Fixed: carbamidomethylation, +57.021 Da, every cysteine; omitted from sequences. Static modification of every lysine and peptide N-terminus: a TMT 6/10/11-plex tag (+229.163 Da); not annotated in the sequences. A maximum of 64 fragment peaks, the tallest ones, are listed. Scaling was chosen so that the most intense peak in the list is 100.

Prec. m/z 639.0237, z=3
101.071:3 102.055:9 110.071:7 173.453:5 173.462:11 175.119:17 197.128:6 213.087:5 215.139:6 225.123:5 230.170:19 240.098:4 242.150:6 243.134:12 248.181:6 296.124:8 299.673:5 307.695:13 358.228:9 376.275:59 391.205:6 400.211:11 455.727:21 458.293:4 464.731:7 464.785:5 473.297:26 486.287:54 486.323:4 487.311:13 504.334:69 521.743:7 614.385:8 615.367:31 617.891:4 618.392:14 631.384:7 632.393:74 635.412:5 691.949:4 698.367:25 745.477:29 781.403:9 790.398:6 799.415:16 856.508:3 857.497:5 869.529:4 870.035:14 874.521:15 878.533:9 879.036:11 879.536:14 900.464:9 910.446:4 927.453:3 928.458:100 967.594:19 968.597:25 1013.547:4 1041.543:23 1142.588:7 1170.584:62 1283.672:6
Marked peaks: {"376.275": "y1+ +K", "504.334": "y2+ +Q", "632.393": "y3+ +Q", "745.477": "y4+ +I", "874.521": "y5+ +E", "358.228": "b1+ +Q", "486.287": "b2+ +Q", "698.367": "b4+ +PD", "799.415": "b5+ +T", "928.458": "b6+ +E", "1041.543": "b7+ +L", "1170.584": "b8+ +E", "1283.672": "b9+ +I", "486.323": "y2-H2O+", "487.311": "y2-NH3+", "614.385": "y3-H2O+", "615.367": "y3-NH3+", "856.508": "y5-H2O+", "857.497": "y5-NH3+", "781.403": "b5-H2O+", "910.446": "b6-H2O+", "458.293": "a2+", "900.464": "a6+", "1013.547": "a7+", "1142.588": "a8+", "213.087": "internal PD", "215.139": "internal EL-CO", "225.123": "internal EL-H2O", "242.150": "internal IQ", "243.134": "internal EL", "101.071": "imm Q", "102.055": "imm E", "230.170": "whole tag"}
Call: QQPDTELEIQQK 0.99
Chemical formula: C77[13C]8H141N19[15N]2O28; Calculated monoisotopic mass: 1914.0464 Da; Precursor mass error: +1.5 ppm; Backbone bonds with an ion: 10 of 11; From protein: Isoleucine--tRNA ligase, mitochondrial (IARS2, Q9NSE4); Species: Homo sapiens; Neutral mass: 1914.049 Da; Stretches of unproven order: P3-D4

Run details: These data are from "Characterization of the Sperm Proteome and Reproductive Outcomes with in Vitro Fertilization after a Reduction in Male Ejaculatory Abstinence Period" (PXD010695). Sample species: Homo sapiens. Experimental condition: material: sperm from semen; clinical group: normal. Proteins were proteolysed with trypsin. Tandem mass spectra were obtained on Orbitrap Fusion by means of HCD fragmentation.